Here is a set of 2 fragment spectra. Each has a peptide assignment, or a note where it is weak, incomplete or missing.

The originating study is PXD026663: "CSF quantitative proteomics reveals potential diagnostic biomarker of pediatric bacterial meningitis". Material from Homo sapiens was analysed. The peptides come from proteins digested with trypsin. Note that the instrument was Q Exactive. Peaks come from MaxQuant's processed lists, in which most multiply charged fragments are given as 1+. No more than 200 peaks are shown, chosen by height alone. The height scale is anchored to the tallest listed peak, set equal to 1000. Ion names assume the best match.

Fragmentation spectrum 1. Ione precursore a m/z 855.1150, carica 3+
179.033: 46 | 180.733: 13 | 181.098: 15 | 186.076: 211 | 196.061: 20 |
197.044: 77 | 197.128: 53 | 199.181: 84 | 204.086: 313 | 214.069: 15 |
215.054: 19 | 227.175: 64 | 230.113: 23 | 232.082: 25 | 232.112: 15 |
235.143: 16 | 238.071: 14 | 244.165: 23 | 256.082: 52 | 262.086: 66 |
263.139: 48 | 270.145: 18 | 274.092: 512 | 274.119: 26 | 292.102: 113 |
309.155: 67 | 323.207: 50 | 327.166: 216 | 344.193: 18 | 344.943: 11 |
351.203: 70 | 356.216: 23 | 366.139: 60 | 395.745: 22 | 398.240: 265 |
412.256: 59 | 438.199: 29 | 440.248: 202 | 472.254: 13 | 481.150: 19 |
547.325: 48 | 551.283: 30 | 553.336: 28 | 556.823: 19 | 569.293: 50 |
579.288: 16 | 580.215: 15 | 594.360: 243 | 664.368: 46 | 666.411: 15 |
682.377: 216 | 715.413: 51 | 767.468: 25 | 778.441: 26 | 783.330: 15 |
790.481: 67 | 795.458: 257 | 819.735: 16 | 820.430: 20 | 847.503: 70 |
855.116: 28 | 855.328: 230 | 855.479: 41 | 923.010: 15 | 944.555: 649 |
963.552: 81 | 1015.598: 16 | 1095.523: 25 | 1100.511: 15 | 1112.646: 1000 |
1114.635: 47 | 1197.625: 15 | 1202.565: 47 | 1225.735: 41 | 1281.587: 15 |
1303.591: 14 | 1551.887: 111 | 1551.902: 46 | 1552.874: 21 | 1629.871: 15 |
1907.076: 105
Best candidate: unassigned

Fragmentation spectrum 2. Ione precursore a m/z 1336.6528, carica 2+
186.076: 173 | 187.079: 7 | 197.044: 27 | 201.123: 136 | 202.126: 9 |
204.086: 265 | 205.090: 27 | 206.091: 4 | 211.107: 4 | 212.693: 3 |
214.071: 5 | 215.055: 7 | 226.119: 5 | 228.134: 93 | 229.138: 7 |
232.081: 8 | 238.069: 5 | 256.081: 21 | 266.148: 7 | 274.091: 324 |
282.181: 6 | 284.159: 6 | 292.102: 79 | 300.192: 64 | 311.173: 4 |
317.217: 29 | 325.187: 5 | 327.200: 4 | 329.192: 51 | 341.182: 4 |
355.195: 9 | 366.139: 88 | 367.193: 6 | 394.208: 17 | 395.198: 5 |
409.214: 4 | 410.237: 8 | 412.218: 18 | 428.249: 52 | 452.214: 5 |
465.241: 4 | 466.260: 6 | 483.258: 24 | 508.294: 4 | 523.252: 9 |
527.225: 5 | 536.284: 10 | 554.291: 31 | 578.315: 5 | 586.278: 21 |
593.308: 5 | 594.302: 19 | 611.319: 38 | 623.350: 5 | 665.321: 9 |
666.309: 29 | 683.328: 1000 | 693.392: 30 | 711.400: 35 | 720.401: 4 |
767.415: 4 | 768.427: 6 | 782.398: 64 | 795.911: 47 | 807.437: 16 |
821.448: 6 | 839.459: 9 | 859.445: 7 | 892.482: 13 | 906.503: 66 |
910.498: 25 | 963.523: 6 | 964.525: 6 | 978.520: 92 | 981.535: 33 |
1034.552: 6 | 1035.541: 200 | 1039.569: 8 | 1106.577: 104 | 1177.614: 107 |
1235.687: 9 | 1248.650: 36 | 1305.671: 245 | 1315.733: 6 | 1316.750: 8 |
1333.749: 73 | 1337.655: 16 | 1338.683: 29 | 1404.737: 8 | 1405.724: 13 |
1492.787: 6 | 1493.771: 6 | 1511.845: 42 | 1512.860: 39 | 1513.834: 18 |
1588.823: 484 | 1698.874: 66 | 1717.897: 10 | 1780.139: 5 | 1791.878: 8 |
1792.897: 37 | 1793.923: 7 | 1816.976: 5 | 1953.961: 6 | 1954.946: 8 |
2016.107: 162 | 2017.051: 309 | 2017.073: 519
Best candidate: unassigned